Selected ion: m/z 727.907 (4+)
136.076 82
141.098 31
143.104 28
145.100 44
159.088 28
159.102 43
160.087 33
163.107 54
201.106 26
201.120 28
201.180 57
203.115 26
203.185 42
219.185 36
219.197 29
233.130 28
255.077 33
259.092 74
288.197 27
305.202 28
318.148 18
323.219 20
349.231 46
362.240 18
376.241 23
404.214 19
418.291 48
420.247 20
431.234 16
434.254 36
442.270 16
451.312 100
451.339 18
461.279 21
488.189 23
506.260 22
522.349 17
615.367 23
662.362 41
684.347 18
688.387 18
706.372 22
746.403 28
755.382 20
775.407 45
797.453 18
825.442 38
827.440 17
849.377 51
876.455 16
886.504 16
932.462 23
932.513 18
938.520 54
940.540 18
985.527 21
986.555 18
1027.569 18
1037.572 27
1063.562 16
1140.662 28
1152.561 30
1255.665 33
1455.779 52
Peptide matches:
- [+304.2054]-ELQWAHAQRTLHGLQAPDTK[+304.2054] [60%]
Ions assigned:
451.312	y1
434.254	b1
1037.572	b15^2+
932.513	b5

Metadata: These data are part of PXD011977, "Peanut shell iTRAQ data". Organism of origin: Arachis hypogaea. Recorded for this sample: run type: fraction series; material: shell; extract: high-pH reversed-phase peptide fraction; itraq channels: mixed treatment conditions. Protease: trypsin. The mass spectrometer was TripleTOF 5600.